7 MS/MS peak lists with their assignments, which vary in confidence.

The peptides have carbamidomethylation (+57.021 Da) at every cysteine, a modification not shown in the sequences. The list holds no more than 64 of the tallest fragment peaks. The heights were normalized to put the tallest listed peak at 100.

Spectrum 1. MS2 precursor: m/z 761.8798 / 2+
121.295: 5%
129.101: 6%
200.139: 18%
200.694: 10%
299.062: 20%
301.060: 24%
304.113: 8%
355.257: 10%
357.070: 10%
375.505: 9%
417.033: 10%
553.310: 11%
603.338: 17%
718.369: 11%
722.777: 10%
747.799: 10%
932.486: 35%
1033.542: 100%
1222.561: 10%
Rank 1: TN[Deamidated]SSVTTLDWNRK
Match confidence: 0.80
Peak assignments: 603.338 [y4]; 718.369 [y5]; 932.486 [y7]; 1033.542 [y8]; 304.113 [b3]; 129.101 [y1-H2O]

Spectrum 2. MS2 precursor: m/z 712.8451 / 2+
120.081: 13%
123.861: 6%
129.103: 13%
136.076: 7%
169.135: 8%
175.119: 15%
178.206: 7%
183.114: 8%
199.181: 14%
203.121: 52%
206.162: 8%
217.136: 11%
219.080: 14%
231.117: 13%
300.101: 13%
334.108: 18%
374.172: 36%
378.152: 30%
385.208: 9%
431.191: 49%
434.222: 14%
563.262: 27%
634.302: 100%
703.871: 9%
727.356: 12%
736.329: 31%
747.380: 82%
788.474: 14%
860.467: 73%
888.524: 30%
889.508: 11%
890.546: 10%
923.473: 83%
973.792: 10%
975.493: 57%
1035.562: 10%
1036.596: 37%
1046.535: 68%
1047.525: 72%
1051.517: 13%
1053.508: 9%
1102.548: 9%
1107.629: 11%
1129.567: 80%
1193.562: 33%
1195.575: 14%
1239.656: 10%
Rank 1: MVM[Oxidation]ADLLAEMAGR selected as M+1
Match confidence: 0.99
PTMs: oxidation on M3
Protein match: Aminopeptidase W07G4.4 (LOC113506144, A0A7E5WVD4)
Species: Trichoplusia ni
Order not fixed by the main ion series: M1-V2, M10-G12
Peak assignments: 175.119 [y1]; 434.222 [y4]; 563.262 [y5]; 634.302 [y6]; 747.380 [y7]; 860.467 [y8]; 975.493 [y9]; 1046.535 [y10]; 1193.562 [y11]; 231.117 [b2]; 378.152 [b3]; 1129.567 [y11-CH4SO]; 203.121 [a2]; 219.080 [internal M[Oxidation]A]; 334.108 [internal M[Oxidation]AD]

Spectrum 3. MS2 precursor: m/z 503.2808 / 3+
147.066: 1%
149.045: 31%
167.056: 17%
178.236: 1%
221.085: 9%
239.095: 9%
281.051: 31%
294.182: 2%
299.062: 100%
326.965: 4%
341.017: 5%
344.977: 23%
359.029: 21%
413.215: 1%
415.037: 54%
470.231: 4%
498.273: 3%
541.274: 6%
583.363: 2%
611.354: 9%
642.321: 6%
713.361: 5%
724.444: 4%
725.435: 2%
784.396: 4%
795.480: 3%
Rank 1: GFT[Dehydrated]PLILAATAGHEK
Match confidence: 0.35
Peak assignments: 413.215 [y3]; 470.231 [y4]; 541.274 [y5]; 642.321 [y6]; 713.361 [y7]; 784.396 [y8]; 498.273 [b5]; 611.354 [b6]; 724.444 [b7]; 795.480 [b8]; 583.363 [a6]

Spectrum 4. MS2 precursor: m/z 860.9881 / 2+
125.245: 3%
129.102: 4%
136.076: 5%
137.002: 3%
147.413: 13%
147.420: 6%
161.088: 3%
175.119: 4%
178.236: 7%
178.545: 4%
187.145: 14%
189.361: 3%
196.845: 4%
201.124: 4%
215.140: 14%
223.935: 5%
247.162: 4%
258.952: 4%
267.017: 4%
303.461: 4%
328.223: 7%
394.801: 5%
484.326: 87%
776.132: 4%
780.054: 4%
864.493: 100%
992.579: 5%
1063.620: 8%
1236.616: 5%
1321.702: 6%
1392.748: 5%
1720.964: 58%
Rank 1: TLIAEEAKPAPDPLVR selected as M+1
Match confidence: 0.99
PTMs: none
Order not fixed by the main ion series: T1-L2, P9-D12, P13-V15
Peak assignments: 175.119 [y1]; 484.326 [y4]; 864.493 [y8]; 992.579 [y9]; 1063.620 [y10]; 1321.702 [y12]; 1392.748 [y13]; 215.140 [b2]; 328.223 [b3]; 187.145 [a2]

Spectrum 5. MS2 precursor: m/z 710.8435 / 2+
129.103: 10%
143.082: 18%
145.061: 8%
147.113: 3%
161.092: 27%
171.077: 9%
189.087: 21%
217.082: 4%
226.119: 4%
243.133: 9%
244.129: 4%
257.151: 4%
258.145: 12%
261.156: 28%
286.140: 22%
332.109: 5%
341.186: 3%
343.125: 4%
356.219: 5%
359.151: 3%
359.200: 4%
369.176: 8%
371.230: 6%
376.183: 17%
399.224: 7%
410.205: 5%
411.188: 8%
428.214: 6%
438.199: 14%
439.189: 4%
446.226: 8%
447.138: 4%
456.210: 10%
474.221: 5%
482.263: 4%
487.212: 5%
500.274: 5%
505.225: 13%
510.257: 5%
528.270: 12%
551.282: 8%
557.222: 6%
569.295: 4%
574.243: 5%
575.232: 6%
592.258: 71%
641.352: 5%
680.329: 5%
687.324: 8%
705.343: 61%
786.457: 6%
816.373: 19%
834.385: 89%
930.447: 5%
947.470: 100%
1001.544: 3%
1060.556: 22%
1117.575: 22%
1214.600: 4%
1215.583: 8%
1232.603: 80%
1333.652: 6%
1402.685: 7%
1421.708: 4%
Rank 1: STN[Deamidated]GLLEISEDNK
Match confidence: 0.99
PTMs: deamidation on N3
Protein match: La protein homolog (LOC113506909, A0A7E5WXI8)
Species: Trichoplusia ni
Order not fixed by the main ion series: none
Peak assignments: 147.113 [y1]; 261.156 [y2]; 376.183 [y3]; 505.225 [y4]; 592.258 [y5]; 705.343 [y6]; 834.385 [y7]; 947.470 [y8]; 1060.556 [y9]; 1117.575 [y10]; 1232.603 [y11]; 1333.652 [y12]; 189.087 [b2]; 474.221 [b5]; 129.103 [y1-H2O]; 244.129 [y2-NH3]; 487.212 [y4-H2O]; 574.243 [y5-H2O]; 575.232 [y5-NH3]; 816.373 [y7-H2O]; 930.447 [y8-NH3]; 1214.600 [y11-H2O]; 1215.583 [y11-NH3]; 171.077 [b2-H2O]; 343.125 [b4-H2O]; 456.210 [b5-H2O]; 569.295 [b6-H2O]; 161.092 [a2]; 446.226 [a5]; 217.082 [internal TN[Deamidated]]; 243.133 [internal LE]; 286.140 [internal N[Deamidated]GL]; 332.109 [internal SED]; 356.219 [internal LLE]; 399.224 [internal N[Deamidated]GLL]

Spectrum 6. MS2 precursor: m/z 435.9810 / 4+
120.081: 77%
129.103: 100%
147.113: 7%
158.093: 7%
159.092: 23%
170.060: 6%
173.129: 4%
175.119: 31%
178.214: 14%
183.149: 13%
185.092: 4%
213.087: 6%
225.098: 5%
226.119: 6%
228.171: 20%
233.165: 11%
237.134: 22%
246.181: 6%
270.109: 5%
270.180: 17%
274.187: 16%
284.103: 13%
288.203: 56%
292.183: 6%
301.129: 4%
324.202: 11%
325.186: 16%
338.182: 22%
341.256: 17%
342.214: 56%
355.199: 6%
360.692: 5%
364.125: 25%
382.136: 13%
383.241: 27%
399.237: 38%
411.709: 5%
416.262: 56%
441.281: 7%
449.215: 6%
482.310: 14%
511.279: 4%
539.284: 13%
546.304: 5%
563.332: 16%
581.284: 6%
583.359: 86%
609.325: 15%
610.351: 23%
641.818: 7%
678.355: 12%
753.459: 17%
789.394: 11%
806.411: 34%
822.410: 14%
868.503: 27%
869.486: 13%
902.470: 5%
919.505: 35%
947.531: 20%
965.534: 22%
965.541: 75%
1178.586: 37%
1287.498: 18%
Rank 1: KNVVEN[Deamidated]HIQDFQLR
Match confidence: 0.90
PTMs: deamidation on N6
Order not fixed by the main ion series: K1-V3, E5-H7
Peak assignments: 175.119 [y1]; 288.203 [y2]; 416.262 [y3]; 563.332 [y4]; 678.355 [y5]; 806.411 [y6]; 919.505 [y7]; 342.214 [b3]; 441.281 [b4]; 822.410 [b7]; 411.709 [b7^2]; 1178.586 [b10]; 158.093 [y1-NH3]; 399.237 [y3-NH3]; 546.304 [y4-NH3]; 789.394 [y6-NH3]; 902.470 [y7-NH3]; 641.818 [y10-H2O^2]; 226.119 [b2-NH3]; 324.202 [b3-H2O]; 325.186 [b3-NH3]; 581.284 [b10-NH3^2]; 364.125 [internal EN[Deamidated]H-H2O]; 382.136 [internal EN[Deamidated]H]; 120.081 [imm F]

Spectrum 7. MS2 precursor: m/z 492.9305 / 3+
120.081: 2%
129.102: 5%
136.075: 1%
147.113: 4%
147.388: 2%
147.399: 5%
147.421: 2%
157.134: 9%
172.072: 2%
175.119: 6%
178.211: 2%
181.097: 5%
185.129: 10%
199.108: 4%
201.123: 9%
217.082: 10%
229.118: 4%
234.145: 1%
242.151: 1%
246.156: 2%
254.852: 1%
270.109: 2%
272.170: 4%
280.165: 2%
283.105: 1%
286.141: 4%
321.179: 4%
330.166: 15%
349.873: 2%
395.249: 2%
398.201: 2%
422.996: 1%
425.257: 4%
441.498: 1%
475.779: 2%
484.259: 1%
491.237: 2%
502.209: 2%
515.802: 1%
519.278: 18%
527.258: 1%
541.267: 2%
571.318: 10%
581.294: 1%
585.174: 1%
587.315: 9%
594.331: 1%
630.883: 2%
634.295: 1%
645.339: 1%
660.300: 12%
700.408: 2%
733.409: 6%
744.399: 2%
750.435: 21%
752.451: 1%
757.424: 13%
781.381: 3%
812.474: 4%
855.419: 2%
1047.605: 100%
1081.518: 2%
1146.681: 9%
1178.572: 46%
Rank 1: ALIPGDKFDPTSSK selected as M+1
Match confidence: 0.99
PTMs: none
Protein match: Interleukin-1 receptor-associated kinase 4-like (LOC113500756, A0A7E5W9X9)
Species: Trichoplusia ni
Order not fixed by the main ion series: A1-L2, G5-K7, F8-D9, P10-T11
Peak assignments: 147.113 [y1]; 234.145 [y2]; 321.179 [y3]; 519.278 [y5]; 781.381 [y7]; 1081.518 [y10]; 541.267 [y10^2]; 1178.572 [y11]; 185.129 [b2]; 129.102 [y1-H2O]; 157.134 [a2]; 270.109 [internal PGD]; 286.141 [internal PTS]; 398.201 [internal PGDK]; 660.300 [internal PGDKFD]; 120.081 [imm F]

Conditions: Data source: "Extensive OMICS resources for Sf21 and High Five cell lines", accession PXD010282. The study's record names Spodoptera frugiperda and Trichoplusia ni. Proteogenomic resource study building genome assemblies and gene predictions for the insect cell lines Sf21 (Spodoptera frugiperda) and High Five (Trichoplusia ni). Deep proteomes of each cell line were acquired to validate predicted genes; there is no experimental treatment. Proteins were cut into peptides with trypsin. Note that fragments of known charge are reported as if singly charged.